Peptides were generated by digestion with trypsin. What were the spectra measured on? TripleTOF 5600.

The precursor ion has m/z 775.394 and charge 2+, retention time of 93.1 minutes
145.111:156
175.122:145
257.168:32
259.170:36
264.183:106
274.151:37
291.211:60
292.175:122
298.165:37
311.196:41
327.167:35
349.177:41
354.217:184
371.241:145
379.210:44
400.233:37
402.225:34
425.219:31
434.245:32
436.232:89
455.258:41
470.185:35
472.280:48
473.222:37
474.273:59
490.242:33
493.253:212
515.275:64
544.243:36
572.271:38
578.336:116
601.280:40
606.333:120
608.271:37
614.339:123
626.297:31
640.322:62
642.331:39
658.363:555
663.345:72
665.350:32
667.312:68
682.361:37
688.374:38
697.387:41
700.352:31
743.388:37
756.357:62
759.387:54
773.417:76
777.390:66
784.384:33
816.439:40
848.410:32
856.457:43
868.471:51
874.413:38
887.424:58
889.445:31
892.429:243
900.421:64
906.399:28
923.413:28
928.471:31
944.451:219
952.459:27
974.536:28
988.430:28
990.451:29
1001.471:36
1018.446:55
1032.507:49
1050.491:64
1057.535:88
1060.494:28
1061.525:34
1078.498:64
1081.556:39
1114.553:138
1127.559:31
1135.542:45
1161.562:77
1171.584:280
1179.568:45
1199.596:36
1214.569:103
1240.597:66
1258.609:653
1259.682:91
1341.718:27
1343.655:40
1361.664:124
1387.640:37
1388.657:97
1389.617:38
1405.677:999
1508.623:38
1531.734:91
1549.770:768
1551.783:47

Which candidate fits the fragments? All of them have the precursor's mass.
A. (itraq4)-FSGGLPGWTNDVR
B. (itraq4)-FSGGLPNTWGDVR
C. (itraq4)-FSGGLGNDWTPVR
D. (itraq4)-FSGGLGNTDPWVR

Option: C; peptide: (itraq4)-FSGGLGNDWTPVR. Matches (b and y ions) = 12 for A, 12 for B, 19 for C and 13 for D.

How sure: confident, 99%
Assignments: 175.122 = y1 | 371.241 = y3 | 472.280 = y4 | 658.363 = y5 | 887.424 = y7 | 944.451 = y8 | 1057.535 = y9 | 1114.553 = y10 | 1171.584 = y11 | 1258.609 = y12 | 292.175 = b1 | 379.210 = b2 | 436.232 = b3 | 493.253 = b4 | 606.333 = b5 | 663.345 = b6 | 777.390 = b7 | 892.429 = b8 | 1078.498 = b9 | 1179.568 = b10 | 354.217 = y3-17 | 455.258 = y4-17 | 756.357 = y6-17 | 1240.597 = y12-18 | 759.387 = b7-18 | 874.413 = b8-18 | 1060.494 = b9-18 | 1161.562 = b10-18 | 264.183 = a1 | 578.336 = a5 | 1549.770 = parent